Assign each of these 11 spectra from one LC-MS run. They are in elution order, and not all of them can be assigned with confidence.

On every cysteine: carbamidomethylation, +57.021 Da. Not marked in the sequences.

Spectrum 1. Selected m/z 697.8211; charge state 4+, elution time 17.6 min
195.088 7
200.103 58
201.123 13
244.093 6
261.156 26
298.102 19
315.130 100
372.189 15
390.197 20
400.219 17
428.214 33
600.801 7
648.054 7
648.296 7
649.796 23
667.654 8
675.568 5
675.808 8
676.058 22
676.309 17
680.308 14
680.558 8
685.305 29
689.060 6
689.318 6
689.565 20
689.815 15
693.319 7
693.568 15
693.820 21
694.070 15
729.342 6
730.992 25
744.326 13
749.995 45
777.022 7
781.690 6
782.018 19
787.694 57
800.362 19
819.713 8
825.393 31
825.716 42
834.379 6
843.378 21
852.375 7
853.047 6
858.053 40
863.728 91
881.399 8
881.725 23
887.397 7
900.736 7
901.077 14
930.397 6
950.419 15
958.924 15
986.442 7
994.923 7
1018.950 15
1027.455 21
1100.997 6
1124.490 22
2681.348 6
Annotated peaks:
y(2)+ +NK	261.156
y(3)+ +E	390.197
y(12)++	729.342
y(16)++	958.924
y(17)++ +H	1027.455
y(17)+++	685.305
y(18)+++ +H	730.992
y(19)++ +G	1124.490
y(19)+++	749.995
y(20)+++ +I	787.694
y(21)+++ +I	825.393
y(22)+++ +D	863.728
b(2)+ +AQ	200.103
b(3)+ +D	315.130
b(4)+ +I	428.214
b(21)+++	800.362
b(22)+++ +E	843.378
b(23)+++ +N	881.399
y(3)-H2O+	372.189
b(3)-NH3+	298.102
a(4)+	400.219
p-H2O++++	693.319
p-NH3++++	693.568
int(GH)	195.088
int(QD)	244.093
p-NH3++++ isotope	693.820
p-NH3++++ 2nd isotope	694.070
b(23)+++ isotope	881.725
Interpretation: AQDIIGHHQSEDRETSDRAHDENK - 90%

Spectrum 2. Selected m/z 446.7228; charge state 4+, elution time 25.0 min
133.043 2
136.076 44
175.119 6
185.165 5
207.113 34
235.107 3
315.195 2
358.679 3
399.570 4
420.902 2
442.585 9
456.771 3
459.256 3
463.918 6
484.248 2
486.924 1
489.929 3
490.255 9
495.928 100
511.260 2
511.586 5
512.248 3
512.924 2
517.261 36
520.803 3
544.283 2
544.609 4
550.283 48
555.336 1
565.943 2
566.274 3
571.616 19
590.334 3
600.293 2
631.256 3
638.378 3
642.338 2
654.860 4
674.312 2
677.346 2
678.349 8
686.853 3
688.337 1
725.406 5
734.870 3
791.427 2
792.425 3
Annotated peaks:
y(1)+ +R	175.119
y(10)+++	420.902
y(11)+++ +E	463.918
y(12)+++ +C	517.261
y(13)+++ +Y	571.616
b(2)+ +AY	235.107
y(4)-NH3+	555.336
y(9)-NH3++	544.283
y(11)-NH3++	686.853
a(2)+	207.113
C(cam) immonium	133.043
Y immonium	136.076
Interpretation: AYCERQGLSM(ox)RQIR - 90%

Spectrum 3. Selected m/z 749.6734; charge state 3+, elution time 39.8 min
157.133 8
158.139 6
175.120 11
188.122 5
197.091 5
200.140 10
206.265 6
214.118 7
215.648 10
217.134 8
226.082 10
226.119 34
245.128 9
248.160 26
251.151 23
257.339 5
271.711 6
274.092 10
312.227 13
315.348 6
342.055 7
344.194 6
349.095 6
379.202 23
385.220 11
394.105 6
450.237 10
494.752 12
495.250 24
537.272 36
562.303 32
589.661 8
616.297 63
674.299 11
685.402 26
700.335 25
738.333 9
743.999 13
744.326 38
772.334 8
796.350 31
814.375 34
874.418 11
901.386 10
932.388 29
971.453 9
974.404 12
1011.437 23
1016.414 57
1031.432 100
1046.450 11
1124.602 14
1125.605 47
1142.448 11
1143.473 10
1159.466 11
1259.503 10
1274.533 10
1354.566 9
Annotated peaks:
y(2)+ +TK	248.160
y(3)+ +M	379.202
y(4)+ +A	450.237
y(5)+ +S	537.272
y(6)+ +Y	700.335
y(7)+ +N	814.375
y(8)+ +C	974.404
y(9)+ +G	1031.432
y(10)+ +Q	1159.466
b(2)+ +VN	214.118
b(6)+	685.402
y(10)-NH3+	1142.448
b(2)-NH3+	197.091
p-NH3+++	743.999
int(PFV)	344.194
Interpretation: VNKPFVCQN(deam)QGCNYSAMTK - 45% or VNKPFVCQ(deam)NQGCNYSAMTK - 35% or VNKPFVCQNQ(deam)GCNYSAMTK - 15%
The peaks do not settle the modification site.

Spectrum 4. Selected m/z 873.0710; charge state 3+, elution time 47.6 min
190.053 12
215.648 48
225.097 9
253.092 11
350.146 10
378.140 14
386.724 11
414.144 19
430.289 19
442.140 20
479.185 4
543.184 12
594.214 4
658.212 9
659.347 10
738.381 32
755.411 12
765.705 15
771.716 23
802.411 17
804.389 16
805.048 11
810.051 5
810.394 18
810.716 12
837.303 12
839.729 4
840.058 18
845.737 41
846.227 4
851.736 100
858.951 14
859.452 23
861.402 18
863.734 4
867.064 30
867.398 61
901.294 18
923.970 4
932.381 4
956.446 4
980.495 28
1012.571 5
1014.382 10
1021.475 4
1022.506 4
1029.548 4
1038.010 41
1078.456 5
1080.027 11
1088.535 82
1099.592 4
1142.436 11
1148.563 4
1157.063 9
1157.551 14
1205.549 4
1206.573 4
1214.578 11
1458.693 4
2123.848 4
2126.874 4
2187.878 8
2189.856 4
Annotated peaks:
y(3)+ +VRR	430.289
y(3)++	215.648
y(7)++	386.724
y(13)++	659.347
y(15)++ +GT	738.381
y(16)++ +Q	802.411
y(17)++ +L	858.951
y(19)++ +NE	980.495
y(20)++ +D	1038.010
y(21)++ +T	1088.535
y(22)++ +H	1157.063
y(22)+++	771.716
y(23)++ +D	1214.578
y(23)+++	810.051
b(1)+ +(ac)-M(ox)	190.053
b(3)+ +DH	442.140
b(4)+ +T	543.184
b(5)+ +D	658.212
b(7)+ +NE	901.294
b(8)+ +L	1014.382
b(9)+ +Q	1142.436
y(7)-NH3+	755.411
y(11)-NH3+	1099.592
y(21)-NH3++	1080.027
b(3)-CH4SO+	378.140
b(4)-CH4SO+	479.185
b(5)-CH4SO+	594.214
b(7)-CH4SO+	837.303
a(3)+	414.144
p-CH4SO+++	851.736
p-H2O+++	867.064
p-NH3+++	867.398
int(DH-CO)	225.097
int(DH)	253.092
y(17)++ isotope	859.452
Interpretation: (ac)-M(ox)DHTDNELQGTNSSGSLGGLDVRR - 90%

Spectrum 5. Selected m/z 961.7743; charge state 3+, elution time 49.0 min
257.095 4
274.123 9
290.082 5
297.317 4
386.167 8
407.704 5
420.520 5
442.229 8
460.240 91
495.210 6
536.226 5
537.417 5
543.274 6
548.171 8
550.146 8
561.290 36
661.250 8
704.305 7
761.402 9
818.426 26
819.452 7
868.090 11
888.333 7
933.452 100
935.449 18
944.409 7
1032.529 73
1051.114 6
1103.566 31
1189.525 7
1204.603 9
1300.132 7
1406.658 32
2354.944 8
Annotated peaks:
y(4)+	460.240
y(5)+ +T	561.290
y(7)+ +SI	761.402
y(8)+ +G	818.426
y(9)+ +N(deam)	933.452
y(10)+ +V	1032.529
y(11)+ +A	1103.566
y(12)+ +T	1204.603
y(14)+ +DS	1406.658
b(2)+ +IC	274.123
b(5)+ +EEE	661.250
y(4)-H2O+	442.229
y(5)-H2O+	543.274
b(8)-H2O+	888.333
b(11)-H2O+	1189.525
int(CE)	290.082
int(QAAD)	386.167
Interpretation: ICEEETGSTSIQAADSTAVN(deam)GSITPTDK - 90%

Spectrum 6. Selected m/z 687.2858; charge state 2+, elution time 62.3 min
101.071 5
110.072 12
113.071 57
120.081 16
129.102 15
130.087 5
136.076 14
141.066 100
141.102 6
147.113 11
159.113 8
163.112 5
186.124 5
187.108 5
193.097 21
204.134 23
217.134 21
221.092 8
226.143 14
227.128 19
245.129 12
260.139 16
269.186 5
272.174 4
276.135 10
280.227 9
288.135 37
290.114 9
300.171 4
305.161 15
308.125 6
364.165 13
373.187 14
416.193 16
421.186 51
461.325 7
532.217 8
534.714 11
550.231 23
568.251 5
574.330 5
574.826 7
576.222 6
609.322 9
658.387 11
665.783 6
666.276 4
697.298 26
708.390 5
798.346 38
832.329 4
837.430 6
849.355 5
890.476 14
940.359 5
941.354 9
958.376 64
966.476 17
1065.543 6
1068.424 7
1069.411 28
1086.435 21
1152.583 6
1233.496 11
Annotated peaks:
y(1)+ +K	147.113
y(2)+ +G	204.134
y(3)+ +C	364.165
y(4)+ +G	421.186
y(5)+ +E	550.231
y(6)+ +F	697.298
y(7)+ +T	798.346
y(8)+ +C	958.376
y(9)+ +Q	1086.435
y(10)+ +F	1233.496
b(1)+ +(carb)-P	141.066
b(2)+ +F	288.135
b(3)+ +Q	416.193
b(4)+ +C	576.222
y(1)-H2O+	129.102
y(1)-NH3+	130.087
y(2)-H2O+	186.124
y(2)-NH3+	187.108
y(5)-H2O+	532.217
y(8)-H2O+	940.359
y(8)-NH3+	941.354
y(9)-H2O+	1068.424
y(9)-NH3+	1069.411
y(9)-H2O++	534.714
a(1)+	113.071
a(2)+	260.139
int(FQ)	276.135
Q immonium	101.071
F immonium	120.081
Interpretation: (carb)-PFQCTFEGCGK - 99%

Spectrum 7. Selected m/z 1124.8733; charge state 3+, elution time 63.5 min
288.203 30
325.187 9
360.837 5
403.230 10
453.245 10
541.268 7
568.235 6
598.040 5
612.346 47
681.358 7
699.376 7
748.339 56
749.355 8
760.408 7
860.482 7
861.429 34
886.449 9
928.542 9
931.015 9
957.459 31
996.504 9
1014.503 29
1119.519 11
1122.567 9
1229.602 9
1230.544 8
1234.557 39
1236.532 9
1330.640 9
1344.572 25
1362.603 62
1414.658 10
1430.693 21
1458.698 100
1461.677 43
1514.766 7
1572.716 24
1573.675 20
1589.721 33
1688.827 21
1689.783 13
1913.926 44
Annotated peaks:
y(2)+ +LR	288.203
y(3)+ +D	403.230
y(6)+ +TED	748.339
y(7)+ +I	861.429
y(9)+ +EE	1119.519
y(10)+ +D	1234.557
y(11)+ +Q	1362.603
y(12)+ +V	1461.677
y(13)+ +Q	1589.721
y(16)+ +PQV	1913.926
y(16)++	957.459
b(5)+	612.346
b(6)+ +S	699.376
b(8)+ +WE	1014.503
b(10)+ +SQ	1229.602
b(11)+ +T	1330.640
b(12)+ +Q	1458.698
y(11)-H2O+	1344.572
y(13)-NH3+	1572.716
b(6)-H2O+	681.358
b(8)-H2O+	996.504
int(PQV)	325.187
int(QPQV)	453.245
Interpretation: ERNLVSWESQTQPQVQVQDEEITEDDLR picked at isotope +1 - 90%

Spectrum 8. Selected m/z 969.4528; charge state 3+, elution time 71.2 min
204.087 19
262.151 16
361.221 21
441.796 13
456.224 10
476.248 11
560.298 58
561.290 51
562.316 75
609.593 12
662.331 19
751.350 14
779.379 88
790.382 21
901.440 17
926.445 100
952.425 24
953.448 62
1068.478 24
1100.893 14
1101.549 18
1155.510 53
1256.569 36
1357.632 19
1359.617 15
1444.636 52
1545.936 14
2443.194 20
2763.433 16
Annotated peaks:
y(2)+ +SR	262.151
y(3)+ +V	361.221
y(4)+ +D	476.248
y(5)+ +W	662.331
y(6)+ +Q	790.382
y(7)+ +Y	953.448
y(8)+ +D	1068.478
y(9)+ +S	1155.510
y(10)+ +T	1256.569
y(12)+ +ST	1444.636
Interpretation: SIFSGIGSTAEPVSQSTTSDYQWDVSR picked at isotope +1 - 75% or SIFSGIGSTAEPVSQ(deam)STTSDYQWDVSR - 15%
Deamidation and a 13C precursor both add about 1 Da.

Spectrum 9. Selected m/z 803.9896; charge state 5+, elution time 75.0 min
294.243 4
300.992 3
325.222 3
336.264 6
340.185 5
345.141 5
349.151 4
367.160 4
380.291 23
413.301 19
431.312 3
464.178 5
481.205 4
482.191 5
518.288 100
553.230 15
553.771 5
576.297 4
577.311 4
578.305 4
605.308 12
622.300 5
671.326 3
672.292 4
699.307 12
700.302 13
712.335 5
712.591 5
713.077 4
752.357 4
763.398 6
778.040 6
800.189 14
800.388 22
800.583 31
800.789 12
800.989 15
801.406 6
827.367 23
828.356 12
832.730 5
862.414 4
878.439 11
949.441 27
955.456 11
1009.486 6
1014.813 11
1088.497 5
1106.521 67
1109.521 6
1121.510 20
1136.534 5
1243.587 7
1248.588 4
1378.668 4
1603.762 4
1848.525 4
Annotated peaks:
y(6)+	763.398
y(7)+ +D	878.439
y(8)+ +M	1009.486
y(9)+ +P	1106.521
y(9)++	553.771
y(10)+ +H	1243.587
y(10)++	622.300
y(12)++ +IF	752.357
y(18)++	1121.510
y(23)+++	949.441
y(25)+++ +PV	1014.813
y(9)-H2O+	1088.497
b(4)-NH3+	367.160
b(5)-H2O+	481.205
b(5)-NH3+	482.191
b(6)-NH3+	553.230
b(7)-H2O+	699.307
b(7)-NH3+	700.302
b(8)-H2O+	827.367
b(8)-NH3+	828.356
b(9)-H2O+	955.456
b(11)-H2O++	576.297
p-H2O^5	800.189
p-NH3^5	800.388
int(KPV)	325.222
int(PLE)	340.185
int(GTDA)	345.141
int(PLEQH)	605.308
p-NH3^5 isotope	800.583
p-NH3^5 2nd isotope	800.789
p-NH3^5 3rd isotope	800.989
Interpretation: QPGTDAFQKPVPLEQHPDYAEYIFHPMDLCTLEK picked at isotope +1 - 90%

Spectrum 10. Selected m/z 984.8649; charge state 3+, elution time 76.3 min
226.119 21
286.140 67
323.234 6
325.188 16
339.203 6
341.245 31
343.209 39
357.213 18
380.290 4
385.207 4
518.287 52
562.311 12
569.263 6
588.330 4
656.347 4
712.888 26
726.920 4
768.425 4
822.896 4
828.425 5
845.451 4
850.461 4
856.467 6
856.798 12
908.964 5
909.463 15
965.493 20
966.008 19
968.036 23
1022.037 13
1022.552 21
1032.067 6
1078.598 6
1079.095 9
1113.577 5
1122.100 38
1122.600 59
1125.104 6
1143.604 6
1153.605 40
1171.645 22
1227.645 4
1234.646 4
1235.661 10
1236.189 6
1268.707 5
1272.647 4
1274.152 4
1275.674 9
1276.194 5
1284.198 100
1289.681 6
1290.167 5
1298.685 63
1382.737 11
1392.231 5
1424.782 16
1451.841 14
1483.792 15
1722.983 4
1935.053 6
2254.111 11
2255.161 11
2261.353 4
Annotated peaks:
y(4)+	588.330
y(10)++	656.347
y(11)+ +L	1424.782
y(11)++	712.888
y(14)++ +NYD	908.964
y(15)++ +I	965.493
y(16)++ +I	1022.037
y(17)++ +L	1078.598
y(18)++ +S	1122.100
y(19)++ +V	1171.645
y(20)++ +Q	1235.661
y(21)++ +P	1284.198
b(3)+ +GLD	286.140
b(4)+ +V	385.207
y(18)-NH3++	1113.577
y(21)-NH3++	1275.674
y(23)-NH3++	1382.737
a(4)+	357.213
int(VPQ)	325.188
y(14)++ isotope	909.463
y(17)++ isotope	1079.095
y(18)++ isotope	1122.600
Interpretation: GLDVPQVSLIINYDLPNNRELYIHR picked at isotope +1 - 90%

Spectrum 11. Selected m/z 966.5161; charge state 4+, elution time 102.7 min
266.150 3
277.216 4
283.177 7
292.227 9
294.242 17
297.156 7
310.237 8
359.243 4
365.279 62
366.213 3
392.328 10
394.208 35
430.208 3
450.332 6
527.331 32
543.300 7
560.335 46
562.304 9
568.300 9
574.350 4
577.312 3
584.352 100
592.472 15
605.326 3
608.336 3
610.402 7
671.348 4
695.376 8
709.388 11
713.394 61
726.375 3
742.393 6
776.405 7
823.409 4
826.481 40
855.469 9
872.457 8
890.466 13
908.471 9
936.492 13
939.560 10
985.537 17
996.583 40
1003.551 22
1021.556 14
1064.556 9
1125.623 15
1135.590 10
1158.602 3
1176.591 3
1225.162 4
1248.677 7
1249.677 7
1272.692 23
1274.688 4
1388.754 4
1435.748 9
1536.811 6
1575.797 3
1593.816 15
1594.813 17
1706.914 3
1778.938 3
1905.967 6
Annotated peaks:
y(3)+ +LAR	359.243
y(5)+ +PA	527.331
y(6)+ +G	584.352
y(7)+ +E	713.394
y(8)+ +L	826.481
y(9)+ +L	939.560
y(10)+ +G	996.583
y(11)+ +E	1125.623
y(12)+ +F	1272.692
y(13)+ +Y	1435.748
y(14)+ +T	1536.811
y(15)+ +G	1593.816
y(16)+ +L	1706.914
b(5)+	605.326
b(8)+ +TTT	908.471
b(9)+ +L	1021.556
y(7)-H2O+	695.376
y(15)-H2O+	1575.797
b(8)-H2O+	890.466
b(9)-H2O+	1003.551
int(PPA)	266.150
int(PAQ)	297.156
int(PPAQ)	394.208
int(PAFN)	430.208
int(PAFNLQ)	671.348
y(15)+ isotope	1594.813
Interpretation: YLSLQTTTLPPAQPAFNLQALGTYFEGLLEGPALAR picked at isotope +1 - 70% or YLSLQTTTLPPAQPAFN(deam)LQALGTYFEGLLEGPALAR - 10% or YLSLQTTTLPPAQPAFNLQ(deam)ALGTYFEGLLEGPALAR - 5% or YLSLQTTTLPPAQ(deam)PAFNLQALGTYFEGLLEGPALAR - 5%

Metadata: The sample analysed here came from Homo sapiens. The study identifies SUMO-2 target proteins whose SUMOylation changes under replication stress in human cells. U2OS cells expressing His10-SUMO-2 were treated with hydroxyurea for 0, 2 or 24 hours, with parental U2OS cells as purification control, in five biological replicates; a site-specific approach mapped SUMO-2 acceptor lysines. The sample: strain: U2OS; treatment: untreated; time: 0 h; extract: His10-SUMO-2 conjugate purification (denaturing). Proteolytic enzyme: trypsin. Fragmentation technique: HCD.